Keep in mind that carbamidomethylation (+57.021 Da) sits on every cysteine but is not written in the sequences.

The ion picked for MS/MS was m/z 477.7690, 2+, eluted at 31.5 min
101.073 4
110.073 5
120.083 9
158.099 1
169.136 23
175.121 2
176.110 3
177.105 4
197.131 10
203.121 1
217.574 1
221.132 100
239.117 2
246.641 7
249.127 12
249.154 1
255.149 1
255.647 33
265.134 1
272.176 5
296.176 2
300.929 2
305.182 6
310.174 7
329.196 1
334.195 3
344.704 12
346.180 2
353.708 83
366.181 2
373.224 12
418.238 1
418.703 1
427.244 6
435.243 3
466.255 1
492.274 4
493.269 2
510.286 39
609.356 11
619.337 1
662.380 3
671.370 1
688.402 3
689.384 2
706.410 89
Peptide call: TFPVHTPR (firm)
Chemical formula: C44H67N13O11 | Calculated monoisotopic mass: 953.5083 Da | Precursor error: +15.9 ppm | Backbone bonds with an ion: 7 of 7 | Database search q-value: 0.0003 | Neutral mass: 953.523 Da
Assigned peaks: immonium H at 110.07, immonium F at 120.08, internal PV-28 at 169.14, y1 at 175.12, internal PV at 197.13, a2 at 221.13, internal HT at 239.12, y4-18^2+ at 246.64, b2 at 249.13, y2-17 at 255.15, y4^2+ at 255.65, y2 at 272.18, y5-18^2+ at 296.18, y5^2+ at 305.18, internal PVH at 334.20, y6-18^2+ at 344.70, b3 at 346.18, y6^2+ at 353.71, y3 at 373.22, y7-18^2+ at 418.24, y7^2+ at 427.24, internal PVHT at 435.24, y4-18 at 492.27, y4 at 510.29, y5 at 609.36, y6-18 at 688.40, y6-17 at 689.38, y6 at 706.41

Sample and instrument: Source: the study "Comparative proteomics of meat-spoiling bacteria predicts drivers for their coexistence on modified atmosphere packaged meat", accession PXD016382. The sample: material: bacterial cells; medium: meat simulation medium; time: exponential growth phase. Enzyme: trypsin. Acquisition details: instrument Q Exactive HF-X, fragmentation HCD.